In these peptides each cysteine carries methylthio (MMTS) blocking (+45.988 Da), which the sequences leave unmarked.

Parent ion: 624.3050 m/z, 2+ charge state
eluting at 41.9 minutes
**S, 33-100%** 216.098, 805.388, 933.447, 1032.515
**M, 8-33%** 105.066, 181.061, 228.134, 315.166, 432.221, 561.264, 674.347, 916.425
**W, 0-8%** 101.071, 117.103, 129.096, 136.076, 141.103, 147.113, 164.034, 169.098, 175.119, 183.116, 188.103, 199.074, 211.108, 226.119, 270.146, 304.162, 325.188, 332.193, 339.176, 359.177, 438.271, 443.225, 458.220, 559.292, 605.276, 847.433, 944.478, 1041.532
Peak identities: 175.119: y1 +R; 304.162: y2 +E; 432.221: y3 +Q; 561.264: y4 +E; 674.347: y5 +L; 805.388: y6 +M; 933.447: y7 +Q; 1032.515: y8 +V; 216.098: b2 +SQ; 315.166: b3 +V; 443.225: b4 +Q; 916.425: y7-NH3; 458.220: y7-H2O++; 199.074: b2-NH3; 188.103: a2; 228.134: int. QV; 359.177: int. VQM; 101.071: imm. Q
Top hit: SQVQMLEQER
ID confidence: 99%
Mods: none
Molecular formula: C50H86N16O19S
Mass error: -1.7 ppm
Intensity explained: 83%
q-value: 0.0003
Precursor neutral mass: 1246.595 Da
Residues whose order the peaks leave open: S1-Q2

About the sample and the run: Taxon: Paramecium triaurelia. The sample: strain: 51; material: whole cells; time: about 1.5 h before onset of autogamy; extract: anti-FLAG immunoprecipitation. The peptides result from digestion with trypsin. MS instrument: LTQ Orbitrap Elite.